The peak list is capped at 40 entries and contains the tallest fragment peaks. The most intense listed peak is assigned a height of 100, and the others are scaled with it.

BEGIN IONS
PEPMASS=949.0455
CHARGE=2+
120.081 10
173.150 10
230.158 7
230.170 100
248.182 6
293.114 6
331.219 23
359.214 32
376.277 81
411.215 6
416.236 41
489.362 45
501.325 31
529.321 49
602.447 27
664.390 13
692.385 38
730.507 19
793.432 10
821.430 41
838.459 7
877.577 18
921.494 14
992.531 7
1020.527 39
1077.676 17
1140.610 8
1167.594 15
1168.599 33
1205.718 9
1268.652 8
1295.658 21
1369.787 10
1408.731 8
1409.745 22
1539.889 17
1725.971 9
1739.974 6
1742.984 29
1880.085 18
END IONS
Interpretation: (tmt)-EGLYEQAFQLLK(tmt), near certain
Molecular formula: C83[13C]8H143N17[15N]2O24; Precursor mass error: +0.1 ppm; Matched intensity: 75%; Measured neutral mass: 1896.076 Da
Peak annotations: Imm-F 120.081, whole tag 230.170, int(YE) 293.114, a1 331.219, b1 359.214, y1 376.277, b2 416.236, y2 489.362, a3 501.325, b3 529.321, y3 602.447, a4 664.390, b4 692.385, y4 730.507, a5 793.432, b5 821.430, y5 877.577, a7 992.531, b7 1020.527, b8 1167.594, y8 1205.718, b9 1295.658, b10 1408.731

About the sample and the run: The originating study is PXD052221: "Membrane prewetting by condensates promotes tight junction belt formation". In terms of species, the sample is from Canis lupus familiaris. Time-resolved APEX2 proximity proteomics of ZO-1 in MDCK-II cells after a calcium switch, to follow how tight junction composition changes during belt assembly. Samples are compared with the calcium-depleted state (time zero) using TMT10plex labelling. The sample: strain: MDCK-II. Peptides were generated by digestion with trypsin. The experiment used Orbitrap Fusion Lumos as its mass spectrometer.